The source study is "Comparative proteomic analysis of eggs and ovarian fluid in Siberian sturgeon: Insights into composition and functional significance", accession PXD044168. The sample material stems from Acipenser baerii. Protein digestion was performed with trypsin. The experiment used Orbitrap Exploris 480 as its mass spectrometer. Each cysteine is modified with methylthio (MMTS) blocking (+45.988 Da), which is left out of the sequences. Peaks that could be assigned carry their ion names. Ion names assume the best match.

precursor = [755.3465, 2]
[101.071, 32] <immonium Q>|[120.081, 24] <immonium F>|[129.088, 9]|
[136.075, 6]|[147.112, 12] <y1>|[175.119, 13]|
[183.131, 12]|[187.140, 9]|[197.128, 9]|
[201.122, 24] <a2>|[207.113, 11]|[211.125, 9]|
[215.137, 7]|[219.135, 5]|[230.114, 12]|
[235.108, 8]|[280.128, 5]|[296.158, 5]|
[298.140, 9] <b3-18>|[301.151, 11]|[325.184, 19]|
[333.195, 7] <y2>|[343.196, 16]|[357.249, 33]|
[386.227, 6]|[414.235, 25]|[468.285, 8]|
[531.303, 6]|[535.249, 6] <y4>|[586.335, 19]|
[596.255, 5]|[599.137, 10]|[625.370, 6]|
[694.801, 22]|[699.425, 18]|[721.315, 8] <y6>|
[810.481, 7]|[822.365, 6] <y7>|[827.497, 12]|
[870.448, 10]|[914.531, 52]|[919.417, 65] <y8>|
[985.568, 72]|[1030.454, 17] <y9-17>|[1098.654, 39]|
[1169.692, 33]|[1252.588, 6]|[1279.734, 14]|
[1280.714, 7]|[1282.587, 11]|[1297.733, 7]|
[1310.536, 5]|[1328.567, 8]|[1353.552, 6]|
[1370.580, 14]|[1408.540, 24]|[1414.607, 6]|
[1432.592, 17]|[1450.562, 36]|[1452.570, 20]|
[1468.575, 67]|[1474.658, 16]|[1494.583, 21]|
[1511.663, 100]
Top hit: EVSFQPTGESDWK
Est. probability: 0.99
Mods: none | Theoretical neutral mass: 1508.6783 Da | Bond coverage: 6 of 12 | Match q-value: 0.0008 | Source protein: Complement component 1 Q subcomponent-binding protein, mitochondrial (C1qbp, A0AAD8CWK6) | Neutral mass: 1508.678 Da | Order not fixed by the main ion series: E1-Q5, G8-E9, S10-D11